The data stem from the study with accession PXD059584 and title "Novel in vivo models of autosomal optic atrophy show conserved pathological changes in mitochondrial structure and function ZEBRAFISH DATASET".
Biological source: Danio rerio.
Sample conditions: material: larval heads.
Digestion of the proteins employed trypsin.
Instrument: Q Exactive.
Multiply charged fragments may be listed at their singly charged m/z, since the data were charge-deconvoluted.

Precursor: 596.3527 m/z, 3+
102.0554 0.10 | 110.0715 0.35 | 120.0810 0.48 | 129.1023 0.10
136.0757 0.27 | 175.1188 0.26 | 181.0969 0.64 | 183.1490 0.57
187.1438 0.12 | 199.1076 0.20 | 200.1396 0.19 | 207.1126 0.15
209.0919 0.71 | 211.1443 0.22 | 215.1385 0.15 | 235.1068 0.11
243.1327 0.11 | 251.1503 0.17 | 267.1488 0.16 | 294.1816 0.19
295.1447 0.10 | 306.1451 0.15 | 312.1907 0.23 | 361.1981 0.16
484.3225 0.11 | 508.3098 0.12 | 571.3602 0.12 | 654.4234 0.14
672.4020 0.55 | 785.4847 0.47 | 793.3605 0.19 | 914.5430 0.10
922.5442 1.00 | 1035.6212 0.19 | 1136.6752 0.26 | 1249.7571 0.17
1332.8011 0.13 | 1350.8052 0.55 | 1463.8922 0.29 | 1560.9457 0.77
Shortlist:
1. EPPLTLTIHLTSPLVR [0.99]
Mods: none
Elemental formula: C82H139N21O23
Calculated monoisotopic mass: 1786.0353 Da
Share of listed intensity explained: 73%
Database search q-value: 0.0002
Residues the ladder does not order: E1-P2, P13-V15
Ion assignments:
102.0554,a1
110.0715,imm. H
175.1188,y1
183.1490,int PL-CO
187.1438,int LT-CO
199.1076,a2
209.0919,b2-H2O
211.1443,int PL
215.1385,int LT
251.1503,int IH
294.1816,int PLT-H2O
306.1451,b3-H2O
312.1907,int PLT
484.3225,y4
571.3602,y5
672.4020,y6
785.4847,y7
922.5442,y8
1035.6212,y9
1136.6752,y10
1249.7571,y11
1332.8011,y12-H2O
1350.8052,y12
1463.8922,y13
1560.9457,y14